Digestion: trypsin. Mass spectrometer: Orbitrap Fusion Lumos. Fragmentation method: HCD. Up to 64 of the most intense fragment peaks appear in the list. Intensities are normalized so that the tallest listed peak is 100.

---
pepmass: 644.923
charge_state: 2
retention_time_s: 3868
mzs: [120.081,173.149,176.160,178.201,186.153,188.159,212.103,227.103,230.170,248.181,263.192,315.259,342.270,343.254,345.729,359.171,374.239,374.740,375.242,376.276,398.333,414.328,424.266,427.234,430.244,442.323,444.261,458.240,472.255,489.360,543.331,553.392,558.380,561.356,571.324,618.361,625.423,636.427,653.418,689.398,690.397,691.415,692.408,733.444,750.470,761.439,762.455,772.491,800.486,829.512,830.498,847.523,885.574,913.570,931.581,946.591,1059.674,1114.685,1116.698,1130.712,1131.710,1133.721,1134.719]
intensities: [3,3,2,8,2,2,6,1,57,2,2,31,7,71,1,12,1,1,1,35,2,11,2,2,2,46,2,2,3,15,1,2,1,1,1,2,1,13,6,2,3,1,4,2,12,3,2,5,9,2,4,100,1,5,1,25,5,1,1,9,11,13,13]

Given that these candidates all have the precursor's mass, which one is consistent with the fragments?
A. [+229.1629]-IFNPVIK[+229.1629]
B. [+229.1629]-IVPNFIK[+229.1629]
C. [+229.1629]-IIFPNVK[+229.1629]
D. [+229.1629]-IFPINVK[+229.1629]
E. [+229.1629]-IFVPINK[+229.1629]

B, sequence [+229.1629]-IVPNFIK[+229.1629]. b and y ions matched to peaks: 6 for A, 12 for B, 4 for C, 4 for D and 4 for E.

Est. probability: 0.99
Fragment matches:
847.523,y5
343.254,b1
230.170,intact tag
442.323,b2
376.276,y1
315.259,a1
946.591,y6
489.360,y2
636.427,y3
359.171,int(PNF)
750.470,y4
414.328,a2
800.486,b5
653.418,b4
212.103,int(PN)
772.491,a5
913.570,b6
830.498,y5-NH3
472.255,int(PNFI)
120.081,immonium F
733.444,y4-NH3
424.266,y5++
458.240,int(VPNF)
885.574,a6
625.423,a4